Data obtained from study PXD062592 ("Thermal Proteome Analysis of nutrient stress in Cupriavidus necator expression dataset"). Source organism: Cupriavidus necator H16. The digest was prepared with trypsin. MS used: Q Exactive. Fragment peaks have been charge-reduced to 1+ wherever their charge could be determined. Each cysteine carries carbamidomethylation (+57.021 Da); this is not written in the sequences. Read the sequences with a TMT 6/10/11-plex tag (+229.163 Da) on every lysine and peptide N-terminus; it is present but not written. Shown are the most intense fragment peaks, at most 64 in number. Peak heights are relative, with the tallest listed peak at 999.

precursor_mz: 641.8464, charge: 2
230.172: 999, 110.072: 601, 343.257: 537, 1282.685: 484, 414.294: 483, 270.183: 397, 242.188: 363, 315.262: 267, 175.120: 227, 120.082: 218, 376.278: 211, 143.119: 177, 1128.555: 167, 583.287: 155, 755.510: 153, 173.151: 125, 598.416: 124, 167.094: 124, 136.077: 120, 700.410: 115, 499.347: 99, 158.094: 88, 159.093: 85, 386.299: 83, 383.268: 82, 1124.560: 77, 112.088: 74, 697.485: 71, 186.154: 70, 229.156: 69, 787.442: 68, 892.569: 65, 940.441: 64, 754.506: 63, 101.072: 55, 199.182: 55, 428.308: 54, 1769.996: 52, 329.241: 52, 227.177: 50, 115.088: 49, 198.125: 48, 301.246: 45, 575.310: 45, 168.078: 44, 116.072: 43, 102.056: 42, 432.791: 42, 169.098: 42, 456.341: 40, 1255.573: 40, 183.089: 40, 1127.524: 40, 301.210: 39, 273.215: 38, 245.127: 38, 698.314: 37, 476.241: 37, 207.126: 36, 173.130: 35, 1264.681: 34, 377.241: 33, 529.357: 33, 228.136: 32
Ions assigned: 175.120 y1, 583.287 y5, 698.314 y6, 940.441 y8, 343.257 b1, 456.341 b2, 700.410 b4, 787.442 b5, 158.094 y1-17, 245.127 y2-17, 315.262 a1, 1282.685 prec, 102.056 Imm-E, 112.088 Imm-R-17, 120.082 Imm-F, 230.172 intact tag
Candidate: LIEDSFSSR
Confidence: confident
Formula: C53[13C]4H92N13[15N]O19
Error: +1.1 ppm
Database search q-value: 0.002
Species: Cupriavidus necator
Cleavage: one end was not made by the enzyme
Order not fixed by the main ion series: F6-S8